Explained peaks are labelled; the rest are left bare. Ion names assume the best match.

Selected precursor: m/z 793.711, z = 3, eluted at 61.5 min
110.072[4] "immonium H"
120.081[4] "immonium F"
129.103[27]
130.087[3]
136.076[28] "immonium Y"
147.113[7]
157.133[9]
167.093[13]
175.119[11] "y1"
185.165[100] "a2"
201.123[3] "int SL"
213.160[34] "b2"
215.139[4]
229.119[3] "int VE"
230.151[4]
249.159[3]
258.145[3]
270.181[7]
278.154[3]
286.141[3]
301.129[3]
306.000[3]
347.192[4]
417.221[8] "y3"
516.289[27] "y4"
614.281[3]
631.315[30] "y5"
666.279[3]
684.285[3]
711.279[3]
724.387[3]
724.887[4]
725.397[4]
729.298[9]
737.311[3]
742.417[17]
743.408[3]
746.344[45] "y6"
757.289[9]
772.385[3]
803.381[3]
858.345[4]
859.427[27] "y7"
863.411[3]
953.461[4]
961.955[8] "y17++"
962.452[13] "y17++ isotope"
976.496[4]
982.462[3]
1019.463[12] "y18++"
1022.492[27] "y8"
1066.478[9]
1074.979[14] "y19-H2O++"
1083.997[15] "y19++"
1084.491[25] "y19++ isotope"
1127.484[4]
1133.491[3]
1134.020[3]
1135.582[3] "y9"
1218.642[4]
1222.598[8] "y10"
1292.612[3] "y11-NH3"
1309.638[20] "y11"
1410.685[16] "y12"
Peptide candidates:
1. LVEDGGFGH[+57.0215]TSSLYIDDVNQR (70%)
Observed mass: 2378.111 Da

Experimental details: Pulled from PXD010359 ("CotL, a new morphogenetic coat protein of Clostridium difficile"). In terms of species, the sample is from Clostridioides difficile 630. Conditions of this sample: strain: 630; material: spores; extract: total spore proteins, urea 8 M. Digestion protease: trypsin. These are HCD spectra acquired on Q Exactive HF.